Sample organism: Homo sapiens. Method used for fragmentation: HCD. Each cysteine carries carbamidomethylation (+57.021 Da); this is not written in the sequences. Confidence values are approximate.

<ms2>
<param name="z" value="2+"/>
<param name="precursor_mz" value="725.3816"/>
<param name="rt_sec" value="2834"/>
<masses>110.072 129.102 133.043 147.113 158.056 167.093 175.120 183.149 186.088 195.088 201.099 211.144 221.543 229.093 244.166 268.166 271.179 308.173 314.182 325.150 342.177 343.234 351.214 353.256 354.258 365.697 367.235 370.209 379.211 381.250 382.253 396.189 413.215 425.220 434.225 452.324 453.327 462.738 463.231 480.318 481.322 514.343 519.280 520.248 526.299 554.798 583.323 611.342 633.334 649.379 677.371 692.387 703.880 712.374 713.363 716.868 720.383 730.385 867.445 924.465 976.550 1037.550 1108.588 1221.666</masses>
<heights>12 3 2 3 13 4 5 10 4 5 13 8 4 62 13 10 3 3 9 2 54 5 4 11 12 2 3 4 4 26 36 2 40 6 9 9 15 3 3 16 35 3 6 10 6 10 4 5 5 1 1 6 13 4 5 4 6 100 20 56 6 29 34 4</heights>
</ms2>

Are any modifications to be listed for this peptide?
Yes. To report: carbamylation on the N-terminus.

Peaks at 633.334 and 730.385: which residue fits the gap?
Gap of 97.051 observed, consistent with residue mass 97.053 for proline (P).

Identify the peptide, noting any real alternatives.
[Carbamyl]-GGAIALGHPLGGSGSR (almost certain)

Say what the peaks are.
730.385 -> y8; 229.093 -> b3; 924.465 -> y10; 342.177 -> b4; 413.215 -> b5; 1108.588 -> y12; 1037.550 -> y11; 867.445 -> y9; 158.056 -> b2; 201.099 -> a3; 110.072 -> imm(H); 268.166 -> internal-PLG; 554.798 -> y12²⁺; 520.248 -> y6; 183.149 -> internal-PL-CO; 434.225 -> y9²⁺; 314.182 -> a4; 211.144 -> internal-PL; 526.299 -> b6; 692.387 -> a8; 720.383 -> b8; 519.280 -> y11²⁺; 425.220 -> y9-H2O²⁺; 713.363 -> y8-NH3; 633.334 -> y7; 195.088 -> internal-GH; 175.120 -> y1; 611.342 -> y13²⁺; 1221.666 -> y13; 716.868 -> prec-NH3²⁺; 167.093 -> internal-GH-CO; 583.323 -> b7; 712.374 -> y8-H2O; 379.211 -> internal-ALGH; 308.173 -> internal-LGH; 462.738 -> y10²⁺; 463.231 -> y5; 365.697 -> y8²⁺

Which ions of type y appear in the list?
y1, y5, y6, y7, y8, y9, y10, y11, y12 and y13.

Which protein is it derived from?
3-ketoacyl-CoA thiolase, mitochondrial (ACAA2, P42765), residues 345 to 360.

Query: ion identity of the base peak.
It is y8 at m/z 730.385: the last 8 residues (PLGGSGSR), charge 1+.